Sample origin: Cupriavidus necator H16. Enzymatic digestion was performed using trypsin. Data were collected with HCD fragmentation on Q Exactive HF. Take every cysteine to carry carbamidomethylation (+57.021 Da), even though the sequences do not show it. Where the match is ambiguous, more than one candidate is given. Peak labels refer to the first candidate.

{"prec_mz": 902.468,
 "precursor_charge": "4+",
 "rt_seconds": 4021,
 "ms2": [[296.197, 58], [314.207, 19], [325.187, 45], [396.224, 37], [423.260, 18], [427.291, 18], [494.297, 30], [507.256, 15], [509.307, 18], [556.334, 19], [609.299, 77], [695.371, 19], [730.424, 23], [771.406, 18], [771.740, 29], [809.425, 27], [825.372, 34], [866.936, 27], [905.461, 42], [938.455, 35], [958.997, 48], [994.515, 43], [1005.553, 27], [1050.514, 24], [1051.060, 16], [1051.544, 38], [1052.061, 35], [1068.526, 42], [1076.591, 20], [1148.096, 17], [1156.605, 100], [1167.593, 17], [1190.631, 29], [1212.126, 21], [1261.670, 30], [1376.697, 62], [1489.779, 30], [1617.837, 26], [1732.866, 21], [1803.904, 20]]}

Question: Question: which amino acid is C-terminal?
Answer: K (lysine).

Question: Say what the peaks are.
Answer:
y3 +YLK: 423.260
y4 +A: 494.297
y6 +HV: 730.424
y8 +FQ: 1005.553
y9 +A: 1076.591
y10 +N: 1190.631
y11 +A: 1261.670
y12 +D: 1376.697
y13 +I: 1489.779
y15 +GA: 1617.837
y15++: 809.425
y16 +D: 1732.866
y16++: 866.936
y17 +A: 1803.904
y18++ +L: 958.997
y19++ +A: 994.515
y20++ +L: 1051.060
y22++ +PN: 1156.605
y22+++: 771.406
b3 +VTI: 314.207
b4 +I: 427.291
b5 +E: 556.334
b8 +FSD: 905.461
b9 +Y: 1068.526
b10 +V: 1167.593
y22-NH3++: 1148.096
y23-NH3++: 1212.126
b3-H2O: 296.197
b9-H2O: 1050.514
int. VQP: 325.187
int. PNLA: 396.224
int. PNLAL: 509.307
y22+++ M+1: 771.740

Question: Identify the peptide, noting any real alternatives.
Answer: VTIIEFSDYVQPNLALADGAIDANAFQHVAYLK (confidence 0.99)

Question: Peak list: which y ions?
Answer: y3, y4, y6, y8, y9, y10, y11, y12, y13, y15, y16, y17, y18, y19, y20 and y22.